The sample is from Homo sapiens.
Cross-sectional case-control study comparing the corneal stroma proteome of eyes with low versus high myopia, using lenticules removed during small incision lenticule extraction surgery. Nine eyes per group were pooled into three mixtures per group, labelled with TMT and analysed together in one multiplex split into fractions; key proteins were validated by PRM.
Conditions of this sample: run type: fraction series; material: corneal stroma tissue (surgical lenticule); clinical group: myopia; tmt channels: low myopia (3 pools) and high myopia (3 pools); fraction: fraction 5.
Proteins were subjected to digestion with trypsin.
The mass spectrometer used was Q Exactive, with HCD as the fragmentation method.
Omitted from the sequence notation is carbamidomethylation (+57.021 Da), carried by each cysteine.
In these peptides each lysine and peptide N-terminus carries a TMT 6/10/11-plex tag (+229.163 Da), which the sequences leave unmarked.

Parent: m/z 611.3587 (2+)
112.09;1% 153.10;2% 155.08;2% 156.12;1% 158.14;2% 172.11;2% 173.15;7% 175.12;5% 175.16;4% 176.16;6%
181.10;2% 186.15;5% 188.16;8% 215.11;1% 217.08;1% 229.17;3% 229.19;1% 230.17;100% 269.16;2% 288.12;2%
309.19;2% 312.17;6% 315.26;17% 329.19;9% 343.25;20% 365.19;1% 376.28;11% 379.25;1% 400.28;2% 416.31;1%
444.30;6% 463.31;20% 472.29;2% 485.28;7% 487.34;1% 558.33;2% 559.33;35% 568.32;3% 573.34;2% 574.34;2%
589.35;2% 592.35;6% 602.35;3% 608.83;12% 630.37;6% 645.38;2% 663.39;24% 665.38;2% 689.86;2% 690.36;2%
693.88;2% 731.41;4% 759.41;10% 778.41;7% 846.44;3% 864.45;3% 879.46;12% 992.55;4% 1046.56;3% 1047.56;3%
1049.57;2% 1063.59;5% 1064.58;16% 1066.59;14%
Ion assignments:
| m/z | ion |
|---|---|
| 217.08 | internal-TD |
| 230.17 | tag ion |
| 288.12 | internal-TDA |
| 315.26 | a1 |
| 343.25 | b1 |
| 376.28 | y1 |
| 416.31 | a2 |
| 444.30 | b2 |
| 463.31 | y2 |
| 559.33 | b3 |
| 574.34 | y3-H2O |
| 592.35 | y3 |
| 602.35 | parent-H2O 2+ |
| 630.37 | b4 |
| 645.38 | y4-H2O |
| 663.39 | y4 |
| 731.41 | a5 |
| 759.41 | b5 |
| 778.41 | y5 |
| 846.44 | b6 |
| 879.46 | y6 |
Best candidate: LTDAESK
Match probability: 0.99
Modified residues: only the fixed ones; Calculated mass: 1220.7018 Da; Error: +0.8 ppm; Bonds covered: 6 of 6; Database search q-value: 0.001; Measured neutral mass: 1220.703 Da; Residues the ladder does not order: none